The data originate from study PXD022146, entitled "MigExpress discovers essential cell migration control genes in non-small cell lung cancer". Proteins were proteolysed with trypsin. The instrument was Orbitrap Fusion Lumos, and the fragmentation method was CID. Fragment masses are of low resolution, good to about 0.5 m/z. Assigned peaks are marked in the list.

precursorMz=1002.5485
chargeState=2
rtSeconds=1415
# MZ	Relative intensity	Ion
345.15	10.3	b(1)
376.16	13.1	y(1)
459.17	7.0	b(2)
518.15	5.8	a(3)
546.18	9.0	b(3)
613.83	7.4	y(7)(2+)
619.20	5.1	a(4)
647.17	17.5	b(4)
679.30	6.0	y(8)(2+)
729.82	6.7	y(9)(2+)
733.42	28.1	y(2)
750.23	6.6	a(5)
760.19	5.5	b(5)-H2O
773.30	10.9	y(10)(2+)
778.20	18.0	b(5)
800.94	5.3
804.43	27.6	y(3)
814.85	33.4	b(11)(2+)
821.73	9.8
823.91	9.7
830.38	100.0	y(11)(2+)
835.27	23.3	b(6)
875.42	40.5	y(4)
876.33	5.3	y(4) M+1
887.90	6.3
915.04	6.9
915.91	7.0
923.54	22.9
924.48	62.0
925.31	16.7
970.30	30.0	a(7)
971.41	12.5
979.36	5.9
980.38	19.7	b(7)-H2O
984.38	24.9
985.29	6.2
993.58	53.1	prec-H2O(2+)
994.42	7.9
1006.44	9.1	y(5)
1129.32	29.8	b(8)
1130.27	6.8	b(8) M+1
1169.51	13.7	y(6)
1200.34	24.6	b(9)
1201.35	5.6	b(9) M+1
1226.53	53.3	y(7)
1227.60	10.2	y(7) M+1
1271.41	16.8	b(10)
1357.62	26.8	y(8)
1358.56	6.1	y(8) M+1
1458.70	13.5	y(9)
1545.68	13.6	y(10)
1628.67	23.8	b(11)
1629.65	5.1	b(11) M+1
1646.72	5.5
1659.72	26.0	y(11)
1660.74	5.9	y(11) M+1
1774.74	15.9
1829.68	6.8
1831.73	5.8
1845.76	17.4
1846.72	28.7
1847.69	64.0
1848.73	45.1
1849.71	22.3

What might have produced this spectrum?
[TMT6plex]-DNSTMGYMAAK[TMT6plex]K[TMT6plex] (confident, 99%)

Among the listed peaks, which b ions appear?
b1, b2, b3, b4, b5, b6, b8, b9, b10 and b11.

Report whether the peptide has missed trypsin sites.
1 altogether: after K11.

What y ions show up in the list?
y1, y2, y3, y4, y5, y6, y7, y8, y9, y10 and y11.

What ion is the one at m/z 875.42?
m/z 875.42 represents y(4), namely the last 4 residues (AAKK), charge 1+.